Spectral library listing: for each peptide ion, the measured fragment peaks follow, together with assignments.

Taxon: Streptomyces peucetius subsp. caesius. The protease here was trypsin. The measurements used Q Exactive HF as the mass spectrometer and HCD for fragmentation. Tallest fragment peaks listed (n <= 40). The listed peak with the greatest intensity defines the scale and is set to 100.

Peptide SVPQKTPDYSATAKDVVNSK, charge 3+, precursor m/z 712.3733
1494.748, 20 y14
1282.655, 11 y12
1119.597, 19 y11
975.002, 16 y18^2
961.543, 20 y9
917.966, 9 y17-NH3^2
862.449, 28 y16^2
860.486, 22 y8
853.939, 10 y16-NH3^2
798.404, 35 y15^2
790.433, 13
789.446, 23 y7
747.875, 54 y14^2
704.348, 10
679.030, 12
661.354, 29 y6
650.339, 56 y18^3
644.997, 13
644.337, 21
641.834, 13 y12^2
638.656, 13
611.982, 10
546.323, 23 y5
455.264, 29 internal PQKT
447.256, 13 y4
437.253, 11
411.237, 10
386.203, 10
354.213, 34 internal PQK
348.190, 31 y3
301.508, 18
240.135, 10
239.150, 15
234.145, 24 y2
226.119, 96 internal PQ
213.088, 21 internal PD
198.124, 23 internal PQ-CO
187.108, 16 b2
159.113, 100 a2
147.113, 19 y1
Est. probability: 0.99

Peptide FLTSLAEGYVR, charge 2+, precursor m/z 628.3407
995.514, 51 y9
977.494, 4 y9-H2O
952.485, 4
894.473, 23 y8
808.431, 6
807.441, 17 y7
762.371, 8
694.349, 43 y6
647.347, 7
623.317, 16 y5
546.297, 4 y10-NH3^2
494.274, 23 y4
428.369, 3
413.219, 4
301.506, 17
297.155, 5
284.160, 8
261.160, 29 b2
258.110, 4 internal AEG
257.162, 4 y2-NH3
240.133, 5
233.165, 66 a2
229.749, 3
226.154, 3
226.119, 4
216.098, 10
215.140, 5 internal LT
208.489, 3
201.124, 4 internal SL
175.119, 22 y1
173.129, 5 internal SL-CO
161.092, 3
143.119, 4
143.082, 3
136.076, 15 Imm-Y
129.103, 8
120.577, 3
120.081, 100 Imm-F
110.617, 3
94.434, 3
Est. probability: 0.99

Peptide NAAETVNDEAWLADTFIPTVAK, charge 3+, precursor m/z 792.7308
1201.501, 5
1175.667, 9 y11
1062.583, 30 y10
1045.575, 8
1044.568, 6 y10-H2O
1015.432, 13 b10
998.411, 9 b10-NH3
997.419, 6 b10-H2O
991.548, 21 y9
876.517, 10 y8
775.470, 15 y7
628.403, 20 y6
586.283, 5 b6
568.274, 8 b6-H2O
548.273, 6
515.319, 100 y5
497.309, 10 y5-H2O
487.217, 5 b5
469.205, 6 b5-H2O
386.168, 8 b4
369.214, 12 internal PTVA
346.139, 7
317.218, 9 y3
298.177, 11 internal PTV
288.118, 5 internal ADT
280.166, 12 internal PTV-H2O
272.176, 7
270.107, 5 internal ADT-H2O
257.125, 15 b3
249.123, 4 internal TF
240.098, 5 b3-NH3
218.150, 11 y2
217.082, 4 internal DT
201.123, 6 y2-NH3
199.108, 6 internal PT
198.088, 4
187.087, 9
186.088, 22 b2
181.097, 10 internal PT-H2O
173.129, 16
Est. probability: 0.99